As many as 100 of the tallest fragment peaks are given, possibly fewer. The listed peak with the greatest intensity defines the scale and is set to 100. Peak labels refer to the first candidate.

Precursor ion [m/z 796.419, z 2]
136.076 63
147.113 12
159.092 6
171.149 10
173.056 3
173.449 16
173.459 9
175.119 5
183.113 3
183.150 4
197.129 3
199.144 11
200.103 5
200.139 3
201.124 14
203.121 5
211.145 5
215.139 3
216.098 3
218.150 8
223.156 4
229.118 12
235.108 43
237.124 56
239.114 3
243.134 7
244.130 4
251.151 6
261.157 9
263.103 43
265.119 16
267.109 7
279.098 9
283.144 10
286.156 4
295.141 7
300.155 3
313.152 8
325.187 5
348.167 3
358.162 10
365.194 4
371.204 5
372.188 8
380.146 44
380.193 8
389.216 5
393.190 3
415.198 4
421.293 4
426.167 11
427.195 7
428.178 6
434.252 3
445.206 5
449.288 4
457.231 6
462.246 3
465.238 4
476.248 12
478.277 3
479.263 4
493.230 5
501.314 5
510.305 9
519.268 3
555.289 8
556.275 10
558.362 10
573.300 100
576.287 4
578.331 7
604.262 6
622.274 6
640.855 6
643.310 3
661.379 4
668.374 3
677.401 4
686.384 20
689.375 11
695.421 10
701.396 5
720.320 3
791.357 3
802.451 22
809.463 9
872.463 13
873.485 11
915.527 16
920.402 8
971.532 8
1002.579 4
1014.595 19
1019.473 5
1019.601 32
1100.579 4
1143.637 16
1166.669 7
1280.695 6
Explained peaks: 136.08 imm(Y), 147.11 y1, 200.14 y2-H2O, 201.12 y2-NH3, 218.15 y2, 235.11 a2, 263.10 b2, 325.19 int(PLN), 365.19 int(LNH), 426.17 b3, 462.25 int(PLNH), 510.31 y10 2+, 519.27 int(PLNHG), 558.36 y6, 576.29 int(PLNHGG), 695.42 y7, 809.46 y8, 1002.58 y10-NH3, 1019.60 y10, 1166.67 y11
Peptide: DFYFPLNHGGLLAK (secure, 99%)
Mods: none | Elemental formula: C77H110N18O19 | Monoisotopic mass: 1590.8195 Da | Intensity explained: 29% | Bond coverage: 8 of 13 | Protein match: DNA polymerase I (polA, D5RBN6) | Protein's organism: Fusobacterium nucleatum

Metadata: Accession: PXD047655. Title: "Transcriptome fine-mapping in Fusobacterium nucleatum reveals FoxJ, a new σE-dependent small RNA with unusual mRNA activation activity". The specimen is from Fusobacterium nucleatum subsp. nucleatum ATCC 23726. Gel band excision with in-gel trypsin digestion, or reduction/alkylation, acetone precipitation, Lys-C/trypsin digestion of total protein; nanoLC-MS/MS on Orbitrap Fusion ETD with EASY-nLC 1000; MaxQuant label-free quantification. Recorded for this sample: strain: ATCC 23726; material: cells; genome: NZ_CP028109.1. enzyme=trypsin. Fragmentation by HCD; spectra measured on Orbitrap Fusion.